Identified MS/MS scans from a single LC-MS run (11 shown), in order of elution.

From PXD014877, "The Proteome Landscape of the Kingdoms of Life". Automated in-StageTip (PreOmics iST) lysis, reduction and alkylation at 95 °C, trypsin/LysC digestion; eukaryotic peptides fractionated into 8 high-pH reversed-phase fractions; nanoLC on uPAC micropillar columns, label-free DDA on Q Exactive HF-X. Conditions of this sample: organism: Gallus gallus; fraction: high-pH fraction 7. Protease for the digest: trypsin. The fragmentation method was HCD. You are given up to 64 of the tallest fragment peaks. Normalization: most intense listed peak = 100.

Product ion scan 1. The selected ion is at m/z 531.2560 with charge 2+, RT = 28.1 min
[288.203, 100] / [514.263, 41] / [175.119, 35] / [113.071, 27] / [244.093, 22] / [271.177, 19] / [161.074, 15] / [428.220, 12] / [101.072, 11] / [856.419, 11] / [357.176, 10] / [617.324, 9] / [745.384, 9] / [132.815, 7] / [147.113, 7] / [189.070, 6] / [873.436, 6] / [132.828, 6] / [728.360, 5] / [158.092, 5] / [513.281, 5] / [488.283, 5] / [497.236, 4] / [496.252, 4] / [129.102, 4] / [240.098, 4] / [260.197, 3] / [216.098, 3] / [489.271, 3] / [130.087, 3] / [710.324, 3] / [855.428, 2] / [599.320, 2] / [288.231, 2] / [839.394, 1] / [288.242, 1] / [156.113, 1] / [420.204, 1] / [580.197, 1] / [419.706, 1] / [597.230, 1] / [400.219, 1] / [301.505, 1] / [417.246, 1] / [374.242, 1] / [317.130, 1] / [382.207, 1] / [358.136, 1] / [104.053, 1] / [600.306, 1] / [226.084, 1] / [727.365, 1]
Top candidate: GMQQENNLK
Chance of being right: 99%
Cleavages seen: 7 of 8
Organism: Gallus gallus
Residues the ladder does not order: G1-M2
Peak assignments: 101.072 [Imm-Q]; 104.053 [Imm-M]; 129.102 [y(1)-18]; 130.087 [y(1)-17]; 147.113 [y(1)]; 161.074 [a(2)]; 189.070 [b(2)]; 260.197 [y(2)]; 317.130 [b(3)]; 358.136 [int ENN]; 374.242 [y(3)]; 428.220 [y(7)-18(2+)]; 488.283 [y(4)]; 599.320 [y(5)-18]; 600.306 [y(5)-17]; 617.324 [y(5)]; 727.365 [y(6)-18]; 728.360 [y(6)-17]; 745.384 [y(6)]; 855.428 [y(7)-18]; 856.419 [y(7)-17]; 873.436 [y(7)]

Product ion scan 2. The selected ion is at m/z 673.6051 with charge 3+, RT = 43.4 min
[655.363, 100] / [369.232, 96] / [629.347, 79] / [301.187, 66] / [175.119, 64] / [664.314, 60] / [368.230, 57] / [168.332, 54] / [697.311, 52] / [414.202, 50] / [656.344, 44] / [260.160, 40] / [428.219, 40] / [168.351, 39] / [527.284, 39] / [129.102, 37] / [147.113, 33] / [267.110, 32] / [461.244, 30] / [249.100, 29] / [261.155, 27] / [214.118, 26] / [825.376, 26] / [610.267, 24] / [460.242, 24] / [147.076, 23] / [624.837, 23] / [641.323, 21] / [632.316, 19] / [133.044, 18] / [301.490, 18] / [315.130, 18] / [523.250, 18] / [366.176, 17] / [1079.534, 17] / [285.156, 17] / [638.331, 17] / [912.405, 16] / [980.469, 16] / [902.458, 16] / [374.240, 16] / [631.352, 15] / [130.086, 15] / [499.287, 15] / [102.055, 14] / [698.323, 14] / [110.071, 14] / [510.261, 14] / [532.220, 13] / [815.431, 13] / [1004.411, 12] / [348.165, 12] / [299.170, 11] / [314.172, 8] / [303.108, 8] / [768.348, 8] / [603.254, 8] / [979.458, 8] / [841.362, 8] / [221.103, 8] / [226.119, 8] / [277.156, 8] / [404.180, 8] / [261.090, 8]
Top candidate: AAC[Carbamidomethyl]SAAAMEEDSGASSSSSSR
Chance of being right: 90%
Cleavages seen: 10 of 20
Organism: Gallus gallus
Residues the ladder does not order: A1-C3, S4-A6, M8-D11
Peak assignments: 102.055 [Imm-E]; 133.044 [Imm-C(cam)]; 175.119 [y(1)]; 303.108 [b(3)]; 404.180 [y(9)-18(2+)]; 523.250 [y(5)]; 532.220 [b(6)]; 603.254 [b(7)]; 610.267 [y(6)]; 697.311 [y(7)]; 768.348 [y(8)]; 825.376 [y(9)]; 912.405 [y(10)]

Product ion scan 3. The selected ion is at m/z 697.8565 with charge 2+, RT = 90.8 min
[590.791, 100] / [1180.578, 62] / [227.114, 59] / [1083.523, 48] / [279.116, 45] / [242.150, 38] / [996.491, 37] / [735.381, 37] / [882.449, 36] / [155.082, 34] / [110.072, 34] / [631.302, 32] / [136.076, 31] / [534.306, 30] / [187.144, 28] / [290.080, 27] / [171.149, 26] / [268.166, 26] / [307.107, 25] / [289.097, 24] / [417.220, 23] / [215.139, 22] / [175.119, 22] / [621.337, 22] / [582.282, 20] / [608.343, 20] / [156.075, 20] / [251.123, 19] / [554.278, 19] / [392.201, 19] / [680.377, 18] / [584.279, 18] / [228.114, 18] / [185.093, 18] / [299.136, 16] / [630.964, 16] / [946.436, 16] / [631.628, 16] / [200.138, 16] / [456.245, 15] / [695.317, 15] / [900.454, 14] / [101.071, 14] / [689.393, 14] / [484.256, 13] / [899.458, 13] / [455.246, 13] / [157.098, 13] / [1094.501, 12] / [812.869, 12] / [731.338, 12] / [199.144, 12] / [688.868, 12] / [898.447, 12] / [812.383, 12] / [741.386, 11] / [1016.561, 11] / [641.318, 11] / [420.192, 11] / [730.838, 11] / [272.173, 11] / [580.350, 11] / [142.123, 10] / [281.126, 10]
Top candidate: LTPSNFNSPVYR
Chance of being right: 99%
Cleavages seen: 9 of 11
Organism: Gallus gallus
Residues the ladder does not order: P9-Y11
Peak assignments: 136.076 [Imm-Y]; 175.119 [y(1)]; 187.144 [a(2)]; 215.139 [b(2)]; 281.126 [int PSN-18]; 299.136 [int PSN]; 534.306 [y(4)]; 582.282 [y(10)-17(2+)]; 590.791 [y(10)(2+)]; 621.337 [y(5)]; 641.318 [y(11)(2+)]; 735.381 [y(6)]; 882.449 [y(7)]; 996.491 [y(8)]; 1083.523 [y(9)]; 1180.578 [y(10)]

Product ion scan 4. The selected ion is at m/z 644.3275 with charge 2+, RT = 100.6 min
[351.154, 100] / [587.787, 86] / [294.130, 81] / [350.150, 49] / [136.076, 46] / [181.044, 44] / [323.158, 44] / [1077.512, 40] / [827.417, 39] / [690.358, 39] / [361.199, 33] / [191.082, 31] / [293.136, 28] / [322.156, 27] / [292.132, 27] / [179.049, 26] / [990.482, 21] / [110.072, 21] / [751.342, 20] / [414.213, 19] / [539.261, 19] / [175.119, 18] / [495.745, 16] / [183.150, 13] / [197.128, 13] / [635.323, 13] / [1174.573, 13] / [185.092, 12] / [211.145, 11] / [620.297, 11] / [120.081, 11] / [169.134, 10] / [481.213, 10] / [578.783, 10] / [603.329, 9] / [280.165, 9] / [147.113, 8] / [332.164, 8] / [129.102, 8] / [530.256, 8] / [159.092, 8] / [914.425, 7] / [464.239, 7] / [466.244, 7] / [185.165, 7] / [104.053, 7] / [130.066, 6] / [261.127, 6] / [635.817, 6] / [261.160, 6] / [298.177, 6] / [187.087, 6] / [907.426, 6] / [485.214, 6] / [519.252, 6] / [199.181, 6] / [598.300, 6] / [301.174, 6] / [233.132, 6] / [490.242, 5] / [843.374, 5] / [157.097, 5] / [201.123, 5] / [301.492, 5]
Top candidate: LPSYHSLEWR
Chance of being right: 99%
Cleavages seen: 9 of 9
Residues the ladder does not order: none
Peak assignments: 110.072 [Imm-H]; 136.076 [Imm-Y]; 157.097 [int PS-28]; 159.092 [Imm-W]; 175.119 [y(1)]; 183.150 [a(2)]; 185.092 [int PS]; 201.123 [int SL]; 211.145 [b(2)]; 280.165 [b(3)-18]; 298.177 [b(3)]; 361.199 [y(2)]; 414.213 [y(6)(2+)]; 485.214 [int PSYH]; 490.242 [y(3)]; 495.745 [y(7)(2+)]; 530.256 [y(8)-18(2+)]; 539.261 [y(8)(2+)]; 578.783 [y(9)-18(2+)]; 587.787 [y(9)(2+)]; 598.300 [b(5)]; 603.329 [y(4)]; 635.323 [parent-18(2+)]; 635.817 [parent-17(2+)]; 690.358 [y(5)]; 827.417 [y(6)]; 990.482 [y(7)]; 1077.512 [y(8)]; 1174.573 [y(9)]

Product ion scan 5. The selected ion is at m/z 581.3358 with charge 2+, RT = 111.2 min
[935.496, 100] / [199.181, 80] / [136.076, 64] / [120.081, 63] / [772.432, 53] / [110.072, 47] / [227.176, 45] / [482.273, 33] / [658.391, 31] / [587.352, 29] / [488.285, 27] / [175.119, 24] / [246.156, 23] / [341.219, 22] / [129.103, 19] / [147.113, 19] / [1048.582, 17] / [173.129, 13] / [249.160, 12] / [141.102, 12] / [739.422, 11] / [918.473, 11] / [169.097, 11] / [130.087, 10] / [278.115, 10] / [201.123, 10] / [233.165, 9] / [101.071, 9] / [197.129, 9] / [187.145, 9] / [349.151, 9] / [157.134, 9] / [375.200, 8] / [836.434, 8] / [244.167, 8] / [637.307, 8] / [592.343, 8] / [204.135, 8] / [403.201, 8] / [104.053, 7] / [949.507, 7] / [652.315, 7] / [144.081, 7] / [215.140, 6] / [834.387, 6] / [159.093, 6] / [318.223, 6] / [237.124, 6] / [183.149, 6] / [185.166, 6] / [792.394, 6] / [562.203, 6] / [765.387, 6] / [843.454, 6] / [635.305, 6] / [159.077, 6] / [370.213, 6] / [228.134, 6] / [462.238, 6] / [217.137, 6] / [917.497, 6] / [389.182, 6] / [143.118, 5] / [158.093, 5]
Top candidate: ILYNAVLEAR
Chance of being right: 99%
Cleavages seen: 9 of 9
Organism: Gallus gallus
Residues the ladder does not order: none
Peak assignments: 136.076 [Imm-Y]; 158.093 [y(1)-17]; 175.119 [y(1)]; 199.181 [a(2)]; 227.176 [b(2)]; 246.156 [y(2)]; 278.115 [int YN]; 349.151 [int YNA]; 375.200 [y(3)]; 462.238 [int LYNA]; 488.285 [y(4)]; 587.352 [y(5)]; 658.391 [y(6)]; 772.432 [y(7)]; 918.473 [y(8)-17]; 935.496 [y(8)]; 1048.582 [y(9)]

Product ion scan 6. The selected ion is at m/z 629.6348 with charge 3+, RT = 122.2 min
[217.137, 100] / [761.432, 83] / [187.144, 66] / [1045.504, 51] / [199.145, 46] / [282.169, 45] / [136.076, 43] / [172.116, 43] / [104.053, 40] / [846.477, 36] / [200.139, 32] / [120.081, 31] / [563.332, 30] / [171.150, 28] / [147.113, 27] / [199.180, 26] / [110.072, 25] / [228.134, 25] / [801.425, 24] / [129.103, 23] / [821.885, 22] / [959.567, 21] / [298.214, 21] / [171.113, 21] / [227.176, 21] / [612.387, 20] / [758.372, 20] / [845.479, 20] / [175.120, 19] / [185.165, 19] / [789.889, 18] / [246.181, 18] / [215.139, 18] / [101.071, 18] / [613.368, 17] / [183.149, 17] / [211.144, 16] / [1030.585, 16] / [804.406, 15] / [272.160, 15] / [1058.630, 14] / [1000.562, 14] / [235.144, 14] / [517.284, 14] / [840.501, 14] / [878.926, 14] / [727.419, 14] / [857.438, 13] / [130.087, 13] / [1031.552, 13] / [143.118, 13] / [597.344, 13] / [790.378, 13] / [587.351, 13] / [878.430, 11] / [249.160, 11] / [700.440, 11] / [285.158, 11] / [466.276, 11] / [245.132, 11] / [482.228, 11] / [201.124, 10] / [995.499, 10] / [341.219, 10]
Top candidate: MIDDM[Oxidation]HQNWLNQVVK
Chance of being right: 99%
Cleavages seen: 7 of 14
Organism: Gallus gallus
Residues the ladder does not order: D3-Q7, N8-W9, N11-V13
Peak assignments: 101.071 [Imm-Q]; 104.053 [Imm-M]; 110.072 [Imm-H]; 129.103 [y(1)-18]; 130.087 [y(1)-17]; 147.113 [y(1)]; 217.137 [a(2)]; 245.132 [b(2)]; 246.181 [y(2)]; 587.351 [y(5)]; 700.440 [y(6)]; 789.889 [y(13)-64(2+)]; 821.885 [y(13)(2+)]; 878.430 [y(14)(2+)]; 878.926 [y(14)(2+) M+1]; 1000.562 [y(8)]

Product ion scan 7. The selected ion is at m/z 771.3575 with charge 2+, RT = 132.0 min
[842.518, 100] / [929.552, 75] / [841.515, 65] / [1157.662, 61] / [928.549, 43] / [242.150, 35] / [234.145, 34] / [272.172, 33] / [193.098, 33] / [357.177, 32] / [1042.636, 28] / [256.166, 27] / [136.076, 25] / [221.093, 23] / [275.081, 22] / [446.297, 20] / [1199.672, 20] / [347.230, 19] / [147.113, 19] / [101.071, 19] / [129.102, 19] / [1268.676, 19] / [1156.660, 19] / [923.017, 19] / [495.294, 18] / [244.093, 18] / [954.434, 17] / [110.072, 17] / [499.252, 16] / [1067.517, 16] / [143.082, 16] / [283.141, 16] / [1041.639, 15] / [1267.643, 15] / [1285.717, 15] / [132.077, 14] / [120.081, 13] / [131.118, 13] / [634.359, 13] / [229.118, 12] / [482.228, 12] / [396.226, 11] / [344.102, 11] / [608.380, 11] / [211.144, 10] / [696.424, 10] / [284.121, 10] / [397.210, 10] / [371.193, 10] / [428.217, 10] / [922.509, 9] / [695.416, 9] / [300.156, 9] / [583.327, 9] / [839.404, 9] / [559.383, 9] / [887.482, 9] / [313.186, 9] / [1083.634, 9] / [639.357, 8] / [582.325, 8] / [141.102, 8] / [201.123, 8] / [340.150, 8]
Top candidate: NC[Carbamidomethyl]SLIDNIC[Carbamidomethyl]AYAK
Chance of being right: 90%
Cleavages seen: 5 of 12
Organism: Gallus gallus
Residues the ladder does not order: N1-C2, S3-L4, N7-A12
Peak assignments: 129.102 [y(1)-18]; 136.076 [Imm-Y]; 147.113 [y(1)]; 201.123 [y(2)-17]; 275.081 [b(2)]; 344.102 [b(3)-18]; 839.404 [y(7)]; 954.434 [y(8)]; 1067.517 [y(9)]; 1267.643 [y(11)]

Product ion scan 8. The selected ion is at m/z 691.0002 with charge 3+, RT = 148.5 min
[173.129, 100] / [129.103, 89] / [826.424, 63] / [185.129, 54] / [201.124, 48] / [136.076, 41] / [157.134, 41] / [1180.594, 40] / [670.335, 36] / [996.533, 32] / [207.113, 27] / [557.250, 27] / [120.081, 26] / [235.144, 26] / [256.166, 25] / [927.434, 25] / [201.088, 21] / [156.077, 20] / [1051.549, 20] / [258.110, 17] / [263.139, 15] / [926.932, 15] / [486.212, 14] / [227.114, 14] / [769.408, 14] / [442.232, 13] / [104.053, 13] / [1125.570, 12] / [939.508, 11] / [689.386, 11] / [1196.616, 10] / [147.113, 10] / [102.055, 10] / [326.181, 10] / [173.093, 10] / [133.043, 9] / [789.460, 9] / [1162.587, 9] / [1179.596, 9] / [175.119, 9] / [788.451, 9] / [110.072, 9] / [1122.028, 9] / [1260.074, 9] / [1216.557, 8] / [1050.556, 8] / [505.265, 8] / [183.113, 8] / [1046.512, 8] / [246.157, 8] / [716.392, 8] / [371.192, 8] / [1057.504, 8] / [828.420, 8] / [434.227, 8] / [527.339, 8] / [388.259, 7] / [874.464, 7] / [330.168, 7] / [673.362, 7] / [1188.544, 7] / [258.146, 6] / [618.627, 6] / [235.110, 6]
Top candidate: SLGYVTLMC[Carbamidomethyl]GDGTNDVGALK
Chance of being right: 90%
Cleavages seen: 7 of 19
Organism: Gallus gallus
Residues the ladder does not order: S1-L2, Y4-C9, G10-D11, G12-T13, N14-V16, G17-L19
Peak assignments: 104.053 [Imm-M]; 129.103 [y(1)-18]; 133.043 [Imm-C(cam)]; 136.076 [Imm-Y]; 147.113 [y(1)]; 173.129 [a(2)]; 183.113 [b(2)-18]; 201.124 [b(2)]; 258.146 [b(3)]; 388.259 [y(4)]; 716.392 [y(7)]; 874.464 [y(9)]; 926.932 [y(18)-18(2+)]; 927.434 [y(18)-17(2+)]; 1046.512 [y(11)]

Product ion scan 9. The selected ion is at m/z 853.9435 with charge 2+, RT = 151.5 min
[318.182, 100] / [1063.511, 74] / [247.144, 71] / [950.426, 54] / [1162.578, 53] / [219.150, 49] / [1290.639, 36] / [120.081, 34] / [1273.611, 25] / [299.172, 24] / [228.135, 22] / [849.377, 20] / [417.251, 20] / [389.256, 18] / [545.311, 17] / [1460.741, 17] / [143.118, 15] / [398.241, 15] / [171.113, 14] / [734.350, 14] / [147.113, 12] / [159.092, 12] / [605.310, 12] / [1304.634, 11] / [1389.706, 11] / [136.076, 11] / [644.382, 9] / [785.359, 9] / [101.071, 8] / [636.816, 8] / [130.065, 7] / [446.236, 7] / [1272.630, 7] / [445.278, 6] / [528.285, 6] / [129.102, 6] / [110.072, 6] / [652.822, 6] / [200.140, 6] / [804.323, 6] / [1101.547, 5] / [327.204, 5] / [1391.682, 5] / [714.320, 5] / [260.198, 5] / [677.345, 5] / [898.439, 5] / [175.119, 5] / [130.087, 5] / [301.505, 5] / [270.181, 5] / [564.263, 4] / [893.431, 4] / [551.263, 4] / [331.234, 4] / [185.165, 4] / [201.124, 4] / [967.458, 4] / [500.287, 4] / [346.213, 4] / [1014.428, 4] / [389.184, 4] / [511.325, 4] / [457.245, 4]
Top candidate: FVAVQVLTDEC[Carbamidomethyl]NALK
Chance of being right: 99%
Cleavages seen: 13 of 14
Residues the ladder does not order: F1-V2
Peak assignments: 101.071 [Imm-Q]; 120.081 [Imm-F]; 129.102 [y(1)-18]; 130.087 [y(1)-17]; 143.118 [int VA-28]; 147.113 [y(1)]; 171.113 [int VA]; 200.140 [int VQ-28]; 219.150 [a(2)]; 228.135 [int VQ]; 247.144 [b(2)]; 260.198 [y(2)]; 270.181 [int VAV]; 299.172 [int AVQ]; 318.182 [b(3)]; 327.204 [int VQV]; 331.234 [y(3)]; 389.256 [a(4)]; 398.241 [int VAVQ]; 417.251 [b(4)]; 445.278 [y(4)]; 528.285 [b(5)-17]; 545.311 [b(5)]; 605.310 [y(5)]; 636.816 [y(11)-18(2+)]; 644.382 [b(6)]; 734.350 [y(6)]; 849.377 [y(7)]; 950.426 [y(8)]; 1063.511 [y(9)]; 1162.578 [y(10)]; 1272.630 [y(11)-18]; 1273.611 [y(11)-17]; 1290.639 [y(11)]; 1389.706 [y(12)]; 1460.741 [y(13)]
Likely co-fragmented peptide: AHDGGIYAISWSPDSSQLLSASGDK, 3+, precursor 854.74. Ions: 564.263 [y(6)]; 677.345 [y(7)]; 714.320 [b(7)]; 785.359 [b(8)]; 898.439 [b(9)]; 1304.634 [y(13)]

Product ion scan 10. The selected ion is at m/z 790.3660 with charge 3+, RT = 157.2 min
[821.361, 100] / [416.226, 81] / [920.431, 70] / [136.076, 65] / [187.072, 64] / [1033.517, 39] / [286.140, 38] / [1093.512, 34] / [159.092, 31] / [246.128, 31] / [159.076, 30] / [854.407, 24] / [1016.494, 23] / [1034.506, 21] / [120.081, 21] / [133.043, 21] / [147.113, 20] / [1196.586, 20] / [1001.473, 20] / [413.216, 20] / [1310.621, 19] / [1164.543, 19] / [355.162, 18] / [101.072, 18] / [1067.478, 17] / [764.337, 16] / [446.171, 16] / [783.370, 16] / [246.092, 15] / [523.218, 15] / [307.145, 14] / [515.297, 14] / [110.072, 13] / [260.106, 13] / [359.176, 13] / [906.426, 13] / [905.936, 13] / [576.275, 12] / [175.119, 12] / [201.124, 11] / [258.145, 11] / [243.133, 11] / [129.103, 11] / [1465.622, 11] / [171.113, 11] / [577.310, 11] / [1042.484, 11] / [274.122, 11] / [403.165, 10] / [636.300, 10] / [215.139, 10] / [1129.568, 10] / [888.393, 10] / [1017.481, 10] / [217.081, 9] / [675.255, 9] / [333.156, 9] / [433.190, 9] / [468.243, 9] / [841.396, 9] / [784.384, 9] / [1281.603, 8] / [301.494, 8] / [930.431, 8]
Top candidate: DAVC[Carbamidomethyl]IENGSLNYLVGGMYHEK
Chance of being right: 99%
Cleavages seen: 13 of 20
Organism: Gallus gallus
Residues the ladder does not order: D1-A2, I5-N7, G8-L10, G16-M17, H19-E20
Peak assignments: 110.072 [Imm-H]; 129.103 [y(1)-18]; 133.043 [Imm-C(cam)]; 136.076 [Imm-Y]; 147.113 [y(1)]; 159.076 [a(2)]; 187.072 [b(2)]; 201.124 [int SL]; 215.139 [int IE-28]; 243.133 [int IE]; 246.092 [int GGM]; 246.128 [int C[Carbamidomethyl]I-28]; 258.145 [a(3)]; 260.106 [int VC[Carbamidomethyl]]; 274.122 [int C[Carbamidomethyl]I]; 286.140 [b(3)]; 403.165 [int C[Carbamidomethyl]IE]; 413.216 [y(3)]; 446.171 [b(4)]; 576.275 [y(4)]; 764.337 [y(6)]; 784.384 [y(14)(2+)]; 821.361 [y(7)]; 920.431 [y(8)]; 1016.494 [y(9)-17]; 1033.517 [y(9)]; 1042.484 [y(18)(2+)]; 1196.586 [y(10)]; 1310.621 [y(11)]
Likely co-fragmented peptide: IGDEYFAFITDC[Carbamidomethyl]K, 2+, precursor 789.86. Ions: 171.113 [b(2)]; 307.145 [y(2)]; 523.218 [y(4)]; 636.300 [y(5)]; 783.370 [y(6)]; 854.407 [y(7)]; 1001.473 [y(8)]; 1164.543 [y(9)]

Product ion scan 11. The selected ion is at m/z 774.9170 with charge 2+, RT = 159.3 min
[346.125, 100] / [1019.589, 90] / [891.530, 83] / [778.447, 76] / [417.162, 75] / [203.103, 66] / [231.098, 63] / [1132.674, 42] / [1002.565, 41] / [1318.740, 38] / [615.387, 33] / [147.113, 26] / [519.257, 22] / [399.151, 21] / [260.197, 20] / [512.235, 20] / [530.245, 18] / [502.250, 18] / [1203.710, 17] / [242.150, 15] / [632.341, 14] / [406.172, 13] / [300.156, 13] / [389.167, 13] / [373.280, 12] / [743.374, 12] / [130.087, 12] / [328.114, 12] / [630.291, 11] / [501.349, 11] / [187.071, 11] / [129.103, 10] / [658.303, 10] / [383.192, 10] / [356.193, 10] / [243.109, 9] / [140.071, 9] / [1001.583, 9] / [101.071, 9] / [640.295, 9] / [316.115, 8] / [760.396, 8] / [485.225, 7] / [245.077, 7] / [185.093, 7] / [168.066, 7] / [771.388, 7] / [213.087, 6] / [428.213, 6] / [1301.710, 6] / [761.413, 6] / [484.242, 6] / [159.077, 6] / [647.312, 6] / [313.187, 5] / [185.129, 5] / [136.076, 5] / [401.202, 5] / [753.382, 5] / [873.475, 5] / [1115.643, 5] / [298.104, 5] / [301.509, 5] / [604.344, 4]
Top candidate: TEDALQLYNQIIK
Chance of being right: 99%
Cleavages seen: 10 of 12
Residues the ladder does not order: T1-E2, N9-Q10
Peak assignments: 101.071 [Imm-Q]; 129.103 [y(1)-18]; 130.087 [y(1)-17]; 136.076 [Imm-Y]; 147.113 [y(1)]; 159.077 [int DA-28]; 185.129 [int AL]; 187.071 [int DA]; 203.103 [a(2)]; 213.087 [b(2)-18]; 231.098 [b(2)]; 242.150 [int LQ]; 243.109 [int NQ]; 245.077 [int ED]; 260.197 [y(2)]; 298.104 [int EDA-18]; 300.156 [int DAL]; 313.187 [int ALQ]; 316.115 [int EDA]; 328.114 [b(3)-18]; 346.125 [b(3)]; 356.193 [int NQI]; 373.280 [y(3)]; 389.167 [a(4)]; 399.151 [b(4)-18]; 406.172 [int YNQ]; 417.162 [b(4)]; 428.213 [int DALQ]; 502.250 [a(5)]; 512.235 [b(5)-18]; 519.257 [int QLYN]; 530.245 [b(5)]; 615.387 [y(5)]; 640.295 [b(6)-18]; 658.303 [b(6)]; 753.382 [b(7)-18]; 761.413 [y(6)-17]; 771.388 [b(7)]; 778.447 [y(6)]; 891.530 [y(7)]; 1002.565 [y(8)-17]; 1019.589 [y(8)]; 1115.643 [y(9)-17]; 1132.674 [y(9)]; 1203.710 [y(10)]; 1301.710 [y(11)-17]; 1318.740 [y(11)]